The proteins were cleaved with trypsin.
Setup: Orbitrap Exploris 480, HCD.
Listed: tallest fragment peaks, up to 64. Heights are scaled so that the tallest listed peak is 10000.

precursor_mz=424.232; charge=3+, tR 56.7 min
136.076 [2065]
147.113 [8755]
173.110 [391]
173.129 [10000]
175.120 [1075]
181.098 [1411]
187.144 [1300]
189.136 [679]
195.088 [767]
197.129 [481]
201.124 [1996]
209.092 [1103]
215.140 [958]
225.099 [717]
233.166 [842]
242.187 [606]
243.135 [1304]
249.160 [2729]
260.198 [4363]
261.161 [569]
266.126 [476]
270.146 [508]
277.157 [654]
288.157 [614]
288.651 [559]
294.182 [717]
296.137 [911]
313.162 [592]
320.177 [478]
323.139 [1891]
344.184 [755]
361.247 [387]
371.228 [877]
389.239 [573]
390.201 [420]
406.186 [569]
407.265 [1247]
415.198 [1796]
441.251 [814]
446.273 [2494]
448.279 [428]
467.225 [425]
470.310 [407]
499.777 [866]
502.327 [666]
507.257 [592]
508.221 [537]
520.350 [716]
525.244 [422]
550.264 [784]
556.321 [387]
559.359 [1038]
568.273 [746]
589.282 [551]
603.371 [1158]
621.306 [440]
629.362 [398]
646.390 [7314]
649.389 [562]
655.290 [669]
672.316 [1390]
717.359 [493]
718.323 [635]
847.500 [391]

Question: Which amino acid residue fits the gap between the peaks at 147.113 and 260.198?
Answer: Gap: 113.085 | Match: leucine or isoleucine (L/I) | Residue mass: 113.084

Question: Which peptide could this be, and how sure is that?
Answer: TGHQPTEIFLK
Confidence: confident

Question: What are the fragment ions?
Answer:
- 147.113: y1
- 242.187: y2-H2O
- 260.198: y2
- 296.137: b3
- 344.184: internal TEI
- 390.201: internal EIF
- 406.186: b4-H2O
- 407.265: y3
- 520.350: y4
- 649.389: y5
- 847.500: y7

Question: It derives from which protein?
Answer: DNA/RNA non-specific endonuclease domain-containing protein (A0A8R1WHH6), residues 294 to 304.